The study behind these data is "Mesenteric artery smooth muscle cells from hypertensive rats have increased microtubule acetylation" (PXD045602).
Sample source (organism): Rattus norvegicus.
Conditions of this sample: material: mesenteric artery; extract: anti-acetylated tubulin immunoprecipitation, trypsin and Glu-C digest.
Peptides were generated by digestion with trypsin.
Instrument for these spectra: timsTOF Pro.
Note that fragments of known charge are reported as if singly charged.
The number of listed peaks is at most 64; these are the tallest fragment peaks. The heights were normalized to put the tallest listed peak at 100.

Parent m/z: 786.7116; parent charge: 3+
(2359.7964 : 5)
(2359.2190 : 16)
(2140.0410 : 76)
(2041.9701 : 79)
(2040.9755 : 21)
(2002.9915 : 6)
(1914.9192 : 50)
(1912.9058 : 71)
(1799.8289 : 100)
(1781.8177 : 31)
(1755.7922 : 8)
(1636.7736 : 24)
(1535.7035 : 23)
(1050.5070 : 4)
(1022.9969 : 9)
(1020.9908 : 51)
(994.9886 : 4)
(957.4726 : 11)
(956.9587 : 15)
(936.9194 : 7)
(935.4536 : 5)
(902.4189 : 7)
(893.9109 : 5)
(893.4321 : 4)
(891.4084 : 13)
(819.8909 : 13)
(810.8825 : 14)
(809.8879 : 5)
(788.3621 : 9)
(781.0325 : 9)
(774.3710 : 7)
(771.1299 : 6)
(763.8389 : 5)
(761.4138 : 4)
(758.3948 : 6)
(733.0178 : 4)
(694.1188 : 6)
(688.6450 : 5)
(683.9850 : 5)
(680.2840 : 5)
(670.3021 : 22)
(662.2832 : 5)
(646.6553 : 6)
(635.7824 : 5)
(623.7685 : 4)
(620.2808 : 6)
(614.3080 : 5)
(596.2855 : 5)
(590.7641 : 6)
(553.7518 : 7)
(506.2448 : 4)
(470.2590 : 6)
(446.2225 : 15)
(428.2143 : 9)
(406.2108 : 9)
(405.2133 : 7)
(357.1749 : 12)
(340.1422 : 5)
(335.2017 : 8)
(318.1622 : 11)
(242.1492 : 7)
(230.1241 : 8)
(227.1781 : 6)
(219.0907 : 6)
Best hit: HQITDTTNGHYAPVTYIQVEA
ID confidence: 0.70
Precursor neutral mass: 2357.113 Da
Interpreted peaks: 242.1492 (internal QI); 318.1622 (y3); 357.1749 (internal QVE); 405.2133 (internal YIQ); 428.2143 (y4-H2O); 446.2225 (y4); 470.2590 (internal IQVE); 670.3021 (b12(2+)); 781.0325 (precursor-NH3(3+)); 809.8879 (b15-H2O(2+)); 891.4084 (b16-H2O(2+)); 956.9587 (b17(2+)); 1020.9908 (b18(2+)); 1535.7035 (b14); 1636.7736 (b15); 1781.8177 (b16-H2O); 1799.8289 (b16); 1912.9058 (b17); 2040.9755 (b18); 2140.0410 (b19)